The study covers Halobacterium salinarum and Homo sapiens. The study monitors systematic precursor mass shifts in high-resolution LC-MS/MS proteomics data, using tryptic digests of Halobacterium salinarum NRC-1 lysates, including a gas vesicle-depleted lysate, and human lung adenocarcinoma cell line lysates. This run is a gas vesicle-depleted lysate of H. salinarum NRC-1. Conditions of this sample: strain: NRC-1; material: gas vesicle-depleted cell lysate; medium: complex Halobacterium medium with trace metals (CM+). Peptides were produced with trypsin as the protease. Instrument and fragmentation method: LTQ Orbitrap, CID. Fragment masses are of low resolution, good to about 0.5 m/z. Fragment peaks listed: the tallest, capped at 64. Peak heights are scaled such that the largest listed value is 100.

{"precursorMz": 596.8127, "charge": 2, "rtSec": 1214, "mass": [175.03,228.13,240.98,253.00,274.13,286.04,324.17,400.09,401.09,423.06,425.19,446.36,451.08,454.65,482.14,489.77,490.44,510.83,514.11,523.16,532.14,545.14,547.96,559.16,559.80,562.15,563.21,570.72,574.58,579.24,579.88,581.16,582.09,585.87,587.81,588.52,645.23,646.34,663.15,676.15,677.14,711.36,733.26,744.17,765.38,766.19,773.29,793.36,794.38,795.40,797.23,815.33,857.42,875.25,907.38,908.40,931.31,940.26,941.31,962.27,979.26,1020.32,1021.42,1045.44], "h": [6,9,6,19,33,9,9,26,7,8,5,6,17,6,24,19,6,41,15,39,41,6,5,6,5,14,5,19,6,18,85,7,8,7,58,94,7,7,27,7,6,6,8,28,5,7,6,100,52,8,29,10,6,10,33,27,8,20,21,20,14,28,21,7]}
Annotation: 425.19 = y3, 482.14 = y4, 793.36 = y7, 907.38 = y8, 510.83 = y9(2+), 286.04 = b3, 400.09 = b4, 711.36 = b7, 931.31 = b9, 581.16 = b6-17, 587.81 = precursor-18(2+), 401.09 = b4+i, 794.38 = y7+i
Top candidate: TALNPTIGYDK, very strong
Modified residues: none
Elemental formula: C53H85N13O18
Error: -2.3 ppm
Backbone bonds with an ion: 6 of 10
Source protein: Fumarate hydratase class II (fumC, Q9HQ29)
Position in protein: 410-420
Protein's organism: Halobacterium salinarum
Precursor neutral mass: 1191.611 Da
Specificity: one end was not made by the enzyme